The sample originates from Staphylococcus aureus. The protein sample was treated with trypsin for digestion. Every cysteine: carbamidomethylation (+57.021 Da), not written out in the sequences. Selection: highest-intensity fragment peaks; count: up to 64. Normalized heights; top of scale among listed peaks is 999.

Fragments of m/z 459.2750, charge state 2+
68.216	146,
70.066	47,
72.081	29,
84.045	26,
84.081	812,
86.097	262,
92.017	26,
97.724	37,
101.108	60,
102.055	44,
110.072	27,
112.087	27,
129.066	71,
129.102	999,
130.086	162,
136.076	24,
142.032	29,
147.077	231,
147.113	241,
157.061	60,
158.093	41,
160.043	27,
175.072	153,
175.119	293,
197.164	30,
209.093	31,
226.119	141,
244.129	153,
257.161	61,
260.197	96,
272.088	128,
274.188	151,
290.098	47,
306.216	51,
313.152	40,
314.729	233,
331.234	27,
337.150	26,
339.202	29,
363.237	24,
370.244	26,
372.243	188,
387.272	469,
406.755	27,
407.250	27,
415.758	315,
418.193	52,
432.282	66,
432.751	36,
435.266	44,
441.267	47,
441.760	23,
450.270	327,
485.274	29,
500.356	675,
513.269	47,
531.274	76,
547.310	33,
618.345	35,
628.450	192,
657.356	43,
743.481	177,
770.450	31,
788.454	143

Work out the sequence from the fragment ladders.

A neutral mass of 916.535 Da follows from the precursor at m/z 459.2750 with charge 2+.

With water plus a proton (19.018) as the starting point, the y ladder from the C-terminus reads:
y1 175.119: +156.101 = R
y2 274.188: +99.069 = V
y3 387.272: +113.084 = L/I
y4 500.356: +113.084 = L/I
y5 628.450: +128.094 = K
y6 743.481: +115.031 = D
From the last y ion up to MH+: 174.06 = possibly S + S

Here is the b series, read from the N-terminus and starting from a proton (1.007):
b2 175.072: +174.065 = possibly S + S
b3 290.098: +115.026 = D
b4 418.193: +128.095 = K
b5 531.274: +113.081 = L/I
What is left from the last b ion to MH+ less water: 368.26 = a gap, not read here

These singly charged ions give only part of the sequence: (174.065 Da)DKLLVR. I and L are not distinguished.

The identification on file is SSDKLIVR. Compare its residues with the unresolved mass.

- SS: calculated 174.064, observed 174.065
Total: 916.534 Da calculated, 916.535 Da from the precursor.

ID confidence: secure, 99%
Fragment matches: 72.081 imm. V, 84.081 imm. K-NH3, 86.097 imm. L/I, 101.108 imm. K, 112.087 imm. R-NH3, 147.077 a2, 157.061 b2-H2O, 158.093 y1-NH3, 175.072 b2, 175.119 y1, 244.129 internal-DK, 257.161 y2-NH3, 272.088 b3-H2O, 274.188 y2, 290.098 b3, 306.216 y5-NH3(2+), 314.729 y5(2+), 363.237 y6-H2O(2+), 370.244 y3-NH3, 372.243 y6(2+), 387.272 y3, 406.755 y7-H2O(2+), 407.250 y7-NH3(2+), 415.758 y7(2+), 418.193 b4, 450.270 p-H2O(2+), 500.356 y4, 513.269 b5-H2O, 531.274 b5, 628.450 y5, 743.481 y6
Likely also present: KGLADTALK (2+, m/z 458.78): 147.113 y1, 260.197 y2, 331.234 y3, 432.282 y4, 485.274 b5, 547.310 y5, 618.345 y6, 657.356 b7, 788.454 y8